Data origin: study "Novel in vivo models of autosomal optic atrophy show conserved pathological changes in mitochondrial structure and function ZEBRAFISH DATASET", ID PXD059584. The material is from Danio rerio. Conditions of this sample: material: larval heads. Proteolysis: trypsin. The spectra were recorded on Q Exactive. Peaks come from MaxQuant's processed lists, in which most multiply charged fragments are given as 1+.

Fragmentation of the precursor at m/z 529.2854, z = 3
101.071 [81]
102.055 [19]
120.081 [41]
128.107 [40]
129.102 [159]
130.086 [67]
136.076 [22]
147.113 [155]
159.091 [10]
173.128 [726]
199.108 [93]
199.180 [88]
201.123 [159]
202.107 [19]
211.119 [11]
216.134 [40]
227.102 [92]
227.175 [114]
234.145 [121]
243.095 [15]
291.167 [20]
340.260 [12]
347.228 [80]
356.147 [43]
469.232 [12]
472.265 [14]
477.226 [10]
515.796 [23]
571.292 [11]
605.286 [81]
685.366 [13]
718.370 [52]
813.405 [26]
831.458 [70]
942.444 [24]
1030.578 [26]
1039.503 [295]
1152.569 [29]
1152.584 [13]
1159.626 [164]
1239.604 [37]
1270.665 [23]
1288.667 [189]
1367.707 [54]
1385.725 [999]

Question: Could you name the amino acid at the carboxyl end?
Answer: K (lysine).

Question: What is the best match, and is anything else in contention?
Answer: TVPEELVRAEDLSK - 99%

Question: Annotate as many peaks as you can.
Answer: 102.055 = E immonium; 129.102 = y1-H2O; 130.086 = y1-NH3; 147.113 = y1; 173.128 = a2; 199.108 = int PE-CO; 201.123 = b2; 216.134 = y2-H2O; 227.102 = int PE; 234.145 = y2; 347.228 = y3; 356.147 = int PEE; 515.796 = y9 2+; 1030.578 = y9; 1159.626 = y10; 1239.604 = b11; 1270.665 = y11-H2O; 1288.667 = y11; 1367.707 = y12-H2O; 1385.725 = y12